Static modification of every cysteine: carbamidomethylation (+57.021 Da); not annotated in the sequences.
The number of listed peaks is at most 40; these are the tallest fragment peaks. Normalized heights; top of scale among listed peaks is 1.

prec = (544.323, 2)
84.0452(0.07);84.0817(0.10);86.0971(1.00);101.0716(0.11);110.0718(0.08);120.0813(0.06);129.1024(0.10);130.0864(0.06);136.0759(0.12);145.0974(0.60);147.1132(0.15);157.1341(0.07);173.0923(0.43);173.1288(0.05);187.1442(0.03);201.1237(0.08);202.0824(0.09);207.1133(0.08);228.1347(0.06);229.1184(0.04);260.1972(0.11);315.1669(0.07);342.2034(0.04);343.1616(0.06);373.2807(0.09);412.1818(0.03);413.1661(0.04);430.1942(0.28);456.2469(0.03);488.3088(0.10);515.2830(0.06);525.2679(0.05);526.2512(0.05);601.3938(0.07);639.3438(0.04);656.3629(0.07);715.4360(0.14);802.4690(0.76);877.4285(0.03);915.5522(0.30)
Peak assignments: 147.11 is y1 +K; 260.20 is y2 +L; 373.28 is y3 +I; 488.31 is y4 +D; 601.39 is y5 +L; 715.44 is y6 +N; 802.47 is y7 +S; 915.55 is y8 +I; 173.09 is b2 +TA; 129.10 is y1-18; 130.09 is y1-17; 145.10 is a2; 173.13 is internal IS-28; 201.12 is internal IS; 202.08 is internal SN; 228.13 is internal NL; 229.12 is internal LD; 315.17 is internal ISN; 342.20 is internal LDI; 343.16 is internal NLD; 430.19 is internal SNLD; 456.25 is internal NLDI; 84.08 is Imm-K-17; 86.10 is Imm-L/I
Putative peptide: TAISNLDILK [very high, 99%]
Chemical formula: C48H86N12O16 | Monoisotopic mass: 1086.6285 Da | Matched intensity: 83% | Bond coverage: 8 of 9 | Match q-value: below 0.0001 | Measured neutral mass: 1086.631 Da

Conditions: Conditions of this sample: organism: Treponema phagedenis; material: cell pellet. The digestion used trypsin. The peptides were measured on Q Exactive.